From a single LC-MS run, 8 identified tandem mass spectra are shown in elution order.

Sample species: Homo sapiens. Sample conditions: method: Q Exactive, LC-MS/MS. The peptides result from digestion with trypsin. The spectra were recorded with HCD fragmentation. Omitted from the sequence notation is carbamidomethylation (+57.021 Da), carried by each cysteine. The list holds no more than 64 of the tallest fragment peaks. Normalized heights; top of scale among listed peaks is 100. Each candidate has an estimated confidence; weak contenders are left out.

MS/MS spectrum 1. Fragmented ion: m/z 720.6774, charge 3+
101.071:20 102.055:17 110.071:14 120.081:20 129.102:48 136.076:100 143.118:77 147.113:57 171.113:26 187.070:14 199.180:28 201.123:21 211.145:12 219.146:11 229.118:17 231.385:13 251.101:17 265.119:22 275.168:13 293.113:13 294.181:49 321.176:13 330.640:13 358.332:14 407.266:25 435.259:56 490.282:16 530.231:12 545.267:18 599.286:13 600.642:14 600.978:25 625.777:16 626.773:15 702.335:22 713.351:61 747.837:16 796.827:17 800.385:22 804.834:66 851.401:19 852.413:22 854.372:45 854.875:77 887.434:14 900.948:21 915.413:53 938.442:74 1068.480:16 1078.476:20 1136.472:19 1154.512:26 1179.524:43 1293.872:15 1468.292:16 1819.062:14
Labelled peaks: 147.11 y1, 321.18 y3, 545.27 y5, 713.35 y7, 800.39 y8, 915.41 y9, 1078.48 y10, 1179.52 y11, 804.83 y15^2, 854.37 y16^2, 129.10 y1-18, 435.26 b4-18, 102.06 a1, 101.07 immonium Q, 110.07 immonium H, 136.08 immonium Y, 854.88 y16^2+i
Possible peptides:
1. EPIIVN(deam)GQETYDSPASHSSK, probability 0.90
2. EPIIVNGQ(deam)ETYDSPASHSSK, probability 0.05
The doubt is over which residue is modified.
Observed mass: 2159.010 Da

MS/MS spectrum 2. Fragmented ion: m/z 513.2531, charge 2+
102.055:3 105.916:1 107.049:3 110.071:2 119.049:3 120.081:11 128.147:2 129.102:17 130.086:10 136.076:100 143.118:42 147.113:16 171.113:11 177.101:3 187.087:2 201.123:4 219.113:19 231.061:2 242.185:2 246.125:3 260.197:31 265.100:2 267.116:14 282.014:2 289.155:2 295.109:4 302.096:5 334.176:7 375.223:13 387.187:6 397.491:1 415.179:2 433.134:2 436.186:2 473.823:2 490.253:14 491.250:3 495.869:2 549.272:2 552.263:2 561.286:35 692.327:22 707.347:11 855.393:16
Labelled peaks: 147.11 y1, 260.20 y2, 375.22 y3, 490.25 y4, 561.29 y5, 692.33 y6, 855.39 y7, 171.11 b2, 334.18 b3, 129.10 y1-18, 130.09 y1-17, 242.19 y2-18, 143.12 a2, 231.06 internal N(deam)D, 267.12 internal YM-28, 295.11 internal YM, 302.10 internal AN(deam)D, 136.08 immonium Y
Possible peptides:
1. GLYMAN(deam)DLK, probability 0.99
Observed mass: 1024.492 Da

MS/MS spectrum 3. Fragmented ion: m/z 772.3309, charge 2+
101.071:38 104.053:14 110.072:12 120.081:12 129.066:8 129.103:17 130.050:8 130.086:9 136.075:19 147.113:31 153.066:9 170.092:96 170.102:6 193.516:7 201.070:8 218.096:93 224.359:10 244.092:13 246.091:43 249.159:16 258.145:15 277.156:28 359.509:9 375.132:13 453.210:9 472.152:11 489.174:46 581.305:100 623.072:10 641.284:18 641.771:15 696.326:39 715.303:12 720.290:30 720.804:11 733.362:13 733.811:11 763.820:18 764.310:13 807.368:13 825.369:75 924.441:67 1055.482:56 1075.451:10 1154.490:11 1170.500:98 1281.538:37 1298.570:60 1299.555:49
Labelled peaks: 147.11 y1, 581.31 y4, 696.33 y5, 825.37 y6, 924.44 y7, 1055.48 y8, 1170.50 y9, 1298.57 y10, 715.30 y11^2, 246.09 b2, 489.17 b4, 641.77 b10^2, 129.10 y1-18, 130.09 y1-17, 807.37 y6-18, 1281.54 y10-17, 641.28 y10-17^2, 472.15 b4-17, 218.10 a2, 763.82 p-17^2, 244.09 internal QD, 375.13 internal MQD, 101.07 immonium Q, 104.05 immonium M, 136.08 immonium Y
Possible peptides:
1. NMQDMVEDYRN(deam)K, probability 0.99
Observed mass: 1542.647 Da

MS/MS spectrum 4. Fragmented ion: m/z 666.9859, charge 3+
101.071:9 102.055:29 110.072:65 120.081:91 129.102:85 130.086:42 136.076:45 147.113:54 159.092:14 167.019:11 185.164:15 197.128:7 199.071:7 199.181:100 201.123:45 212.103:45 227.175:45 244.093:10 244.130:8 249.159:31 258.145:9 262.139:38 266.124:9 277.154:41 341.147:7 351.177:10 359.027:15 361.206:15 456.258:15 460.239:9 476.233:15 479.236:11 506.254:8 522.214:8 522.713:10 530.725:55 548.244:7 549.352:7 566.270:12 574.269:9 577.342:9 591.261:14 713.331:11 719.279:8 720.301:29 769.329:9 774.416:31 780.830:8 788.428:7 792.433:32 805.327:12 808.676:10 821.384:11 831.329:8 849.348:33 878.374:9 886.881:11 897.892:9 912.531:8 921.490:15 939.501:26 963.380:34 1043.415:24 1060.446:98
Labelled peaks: 147.11 y1, 262.14 y2, 361.21 y3, 476.23 y4, 591.26 y5, 720.30 y6, 849.35 y7, 963.38 y8, 1060.45 y9, 530.73 y9^2, 886.88 y15^2, 227.18 b2, 577.34 b5, 792.43 b7, 939.50 b8, 129.10 y1-18, 130.09 y1-17, 244.13 y2-18, 831.33 y7-18, 1043.42 y9-17, 522.21 y9-17^2, 878.37 y15-17^2, 774.42 b7-18, 921.49 b8-18, 199.18 a2, 549.35 a5, 212.10 internal PN, 244.09 internal NE, 266.12 internal HQ, 341.15 internal PNE, 351.18 internal VNH, 479.24 internal VNHQ, 101.07 immonium Q, 102.06 immonium E, 110.07 immonium H, 120.08 immonium F, 522.71 y9-17^2+i
Possible peptides:
1. ILVNHQSFPNEEN(deam)DVDK, probability 0.99
Observed mass: 1997.936 Da

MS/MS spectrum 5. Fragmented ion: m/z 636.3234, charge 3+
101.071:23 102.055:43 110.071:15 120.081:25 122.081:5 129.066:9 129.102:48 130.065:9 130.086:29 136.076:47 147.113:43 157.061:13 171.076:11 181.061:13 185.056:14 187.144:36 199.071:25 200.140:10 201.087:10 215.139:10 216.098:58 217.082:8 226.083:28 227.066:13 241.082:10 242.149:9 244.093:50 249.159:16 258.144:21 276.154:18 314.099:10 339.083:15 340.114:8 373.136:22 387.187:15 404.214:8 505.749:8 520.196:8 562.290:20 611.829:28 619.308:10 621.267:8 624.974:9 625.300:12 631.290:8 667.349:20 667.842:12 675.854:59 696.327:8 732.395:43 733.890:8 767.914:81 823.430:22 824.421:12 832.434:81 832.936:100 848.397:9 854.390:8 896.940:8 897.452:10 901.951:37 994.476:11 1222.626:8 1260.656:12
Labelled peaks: 147.11 y1, 276.15 y2, 404.21 y3, 696.33 y5, 854.39 y7, 505.75 y8^2, 562.29 y9^2, 1222.63 y10, 611.83 y10^2, 675.85 y11^2, 732.40 y12^2, 767.91 y13^2, 832.43 y14^2, 244.09 b2, 373.14 b3, 129.10 y1-18, 130.09 y1-17, 258.14 y2-18, 387.19 y3-17, 667.35 y11-17^2, 823.43 y14-18^2, 226.08 b2-18, 227.07 b2-17, 216.10 a2, 201.09 internal EA, 242.15 internal LQ, 101.07 immonium Q, 102.06 immonium E, 136.08 immonium Y, 832.94 y14^2+i
Possible peptides:
1. NEEALQVLRASYEQEK, probability 0.99
Observed mass: 1905.948 Da

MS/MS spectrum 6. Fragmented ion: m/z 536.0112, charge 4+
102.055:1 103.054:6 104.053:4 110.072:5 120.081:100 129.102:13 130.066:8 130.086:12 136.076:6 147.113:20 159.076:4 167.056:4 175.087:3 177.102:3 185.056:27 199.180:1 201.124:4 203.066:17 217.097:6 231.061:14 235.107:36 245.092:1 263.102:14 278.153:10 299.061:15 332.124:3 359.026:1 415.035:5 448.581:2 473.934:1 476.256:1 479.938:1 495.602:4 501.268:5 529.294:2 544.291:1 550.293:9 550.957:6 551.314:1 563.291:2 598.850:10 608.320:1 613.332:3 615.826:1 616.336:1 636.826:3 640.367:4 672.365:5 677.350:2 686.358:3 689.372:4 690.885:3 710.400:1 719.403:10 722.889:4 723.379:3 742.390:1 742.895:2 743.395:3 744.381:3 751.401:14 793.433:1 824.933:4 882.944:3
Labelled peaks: 147.11 y1, 278.15 y2, 598.85 y11^2, 672.37 y12^2, 448.58 y12^3, 722.89 y13^2, 751.40 y14^2, 501.27 y14^3, 824.93 y15^2, 550.29 y15^3, 231.06 b2, 129.10 y1-18, 130.09 y1-17, 640.37 y12-64^2, 719.40 y14-64^2, 742.39 y14-18^2, 742.90 y14-17^2, 203.07 a2, 159.08 internal GT, 201.12 internal TV, 235.11 internal DF-28, 263.10 internal DF, 104.05 immonium M, 110.07 immonium H, 120.08 immonium F, 743.40 y14-17^2+i
Possible peptides:
1. DDFDFGTM(ox)GHVIRGTVVMK, probability 0.90
Observed mass: 2140.016 Da

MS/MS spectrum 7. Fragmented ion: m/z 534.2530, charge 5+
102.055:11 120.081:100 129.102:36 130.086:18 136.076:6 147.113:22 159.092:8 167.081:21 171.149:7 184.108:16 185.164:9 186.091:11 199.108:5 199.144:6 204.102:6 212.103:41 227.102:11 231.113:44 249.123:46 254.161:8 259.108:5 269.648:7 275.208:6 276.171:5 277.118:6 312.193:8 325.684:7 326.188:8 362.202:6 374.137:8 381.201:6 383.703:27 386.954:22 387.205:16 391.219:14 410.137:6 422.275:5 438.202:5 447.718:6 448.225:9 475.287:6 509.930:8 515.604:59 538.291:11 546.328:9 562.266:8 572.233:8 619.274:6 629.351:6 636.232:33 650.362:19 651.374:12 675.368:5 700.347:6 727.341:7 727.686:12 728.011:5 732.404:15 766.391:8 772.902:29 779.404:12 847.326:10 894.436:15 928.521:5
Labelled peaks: 147.11 y1, 275.21 y2, 422.28 y3, 650.36 y6, 325.68 y6^2, 779.40 y7, 894.44 y8, 447.72 y8^2, 772.90 y13^2, 515.60 y13^3, 727.34 y18^3, 277.12 b2, 129.10 y1-18, 130.09 y1-17, 381.20 y7-18^2, 259.11 b2-18, 102.06 a1, 249.12 a2, 184.11 internal PN-28, 199.11 internal PE-28, 212.10 internal PN, 227.10 internal PE, 254.16 internal PR, 276.17 internal FK, 374.14 internal PEM(ox), 391.22 internal PRH, 410.14 internal M(ox)FD, 538.29 internal PRHF, 636.23 internal PEM(ox)FD, 651.37 internal PRHFL, 120.08 immonium F
Possible peptides:
1. EFPNPEM(ox)FDPRHFLDEGGNFKK, probability 0.90
Observed mass: 2666.229 Da

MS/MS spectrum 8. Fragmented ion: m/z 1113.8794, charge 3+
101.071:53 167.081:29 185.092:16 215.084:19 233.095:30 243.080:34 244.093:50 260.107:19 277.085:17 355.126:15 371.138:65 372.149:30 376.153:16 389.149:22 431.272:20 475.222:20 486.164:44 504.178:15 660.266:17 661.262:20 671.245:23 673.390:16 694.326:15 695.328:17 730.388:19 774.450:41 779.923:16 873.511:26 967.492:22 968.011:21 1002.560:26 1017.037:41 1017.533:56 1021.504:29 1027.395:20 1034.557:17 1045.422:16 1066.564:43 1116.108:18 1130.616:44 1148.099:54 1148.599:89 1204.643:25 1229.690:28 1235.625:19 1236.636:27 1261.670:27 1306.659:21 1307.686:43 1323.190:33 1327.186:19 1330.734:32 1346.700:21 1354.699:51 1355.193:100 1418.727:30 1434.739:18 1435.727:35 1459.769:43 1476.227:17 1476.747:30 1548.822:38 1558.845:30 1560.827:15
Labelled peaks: 431.27 y4, 673.39 y6, 774.45 y7, 873.51 y8, 1002.56 y9, 1130.62 y10, 1229.69 y11, 1330.73 y12, 1459.77 y13, 730.39 y13^2, 1558.85 y14, 779.92 y14^2, 967.49 y17^2, 1017.04 y18^2, 1066.56 y19^2, 1148.10 y20^2, 1204.64 y21^2, 1261.67 y22^2, 1354.70 y24^2, 1418.73 y25^2, 1476.23 y26^2, 389.15 b3, 504.18 b4, 1045.42 b9, 1116.11 y20-64^2, 243.08 b2-18, 371.14 b3-18, 486.16 b4-18, 671.25 b6-18, 1027.40 b9-18, 233.10 a2, 244.09 internal QD, 260.11 internal MQ, 277.09 internal M(ox)E, 372.15 internal QDQ, 376.15 internal VM(ox)E, 475.22 internal VVM(ox)E, 101.07 immonium Q, 1017.53 y18^2+i, 1148.60 y20^2+i, 1355.19 y24^2+i
Possible peptides:
1. EMQDQGENLYVVM(ox)EVVETVQEVTLERAGK, probability 0.99
Observed mass: 3338.616 Da